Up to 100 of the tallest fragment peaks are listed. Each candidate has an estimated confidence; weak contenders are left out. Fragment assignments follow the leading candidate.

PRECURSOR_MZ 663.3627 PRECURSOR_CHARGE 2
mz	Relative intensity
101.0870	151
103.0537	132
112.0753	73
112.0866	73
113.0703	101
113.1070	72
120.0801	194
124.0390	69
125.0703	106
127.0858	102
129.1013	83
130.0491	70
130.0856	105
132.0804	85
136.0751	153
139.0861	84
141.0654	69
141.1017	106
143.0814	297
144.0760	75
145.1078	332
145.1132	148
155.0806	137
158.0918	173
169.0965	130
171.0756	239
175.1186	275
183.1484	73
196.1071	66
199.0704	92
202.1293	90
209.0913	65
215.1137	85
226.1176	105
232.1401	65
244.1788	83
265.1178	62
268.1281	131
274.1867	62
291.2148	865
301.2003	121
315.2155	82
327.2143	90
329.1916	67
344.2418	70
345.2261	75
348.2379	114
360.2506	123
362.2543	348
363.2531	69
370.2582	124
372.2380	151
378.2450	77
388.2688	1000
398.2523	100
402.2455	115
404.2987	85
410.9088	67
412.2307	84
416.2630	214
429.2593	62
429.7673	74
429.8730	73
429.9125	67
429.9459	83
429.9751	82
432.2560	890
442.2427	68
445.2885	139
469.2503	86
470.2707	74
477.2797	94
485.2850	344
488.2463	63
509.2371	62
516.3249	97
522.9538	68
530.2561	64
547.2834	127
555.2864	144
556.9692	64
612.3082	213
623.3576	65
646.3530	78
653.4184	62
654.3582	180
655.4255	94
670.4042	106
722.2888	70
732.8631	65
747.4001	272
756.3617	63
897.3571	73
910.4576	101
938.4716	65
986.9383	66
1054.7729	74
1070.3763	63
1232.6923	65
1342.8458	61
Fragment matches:
* 175.1186 = y1 +R
* 232.1401 = y2 +G
* 432.2560 = y4 +VT
* 547.2834 = y5 +D
* 646.3530 = y6 +V
* 747.4001 = y7 +T
* 910.4576 = y8 +Y
* 244.1788 = b1 +[iTRAQ4plex]-V
* 345.2261 = b2 +T
* 416.2630 = b3 +A
* 158.0918 = y1-NH3
* 215.1137 = y2-NH3
* 530.2561 = y5-NH3
* 327.2143 = b2-H2O
* 398.2523 = b3-H2O
* 388.2688 = a3
* 654.3582 = p-H2O^2
* 112.0866 = Imm-R-NH3
* 136.0751 = Imm-Y
* 145.1078 = intact tag
Best hit: [iTRAQ4plex]-VTAYTVDVTGR
Certainty: high
Modifications: an iTRAQ 4-plex tag on the N-terminus | Molecular formula: C55[13C]3H96N15[15N]O19 | Theoretical neutral mass: 1324.7109 Da | Cleavages seen: 9 of 10 | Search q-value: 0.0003 | Protein: Neuroblast differentiation-associated protein AHNAK (AHNAK, Q09666) | Location: 157-167

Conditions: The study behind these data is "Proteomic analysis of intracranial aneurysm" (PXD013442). The sample was taken from Homo sapiens. The sample: material: brain vessel tissue; groups in itraq mix: control and three intracranial aneurysm subgroups (pooled). Cleavage enzyme: trypsin. The spectra come from LTQ Orbitrap, and fragmentation was by HCD.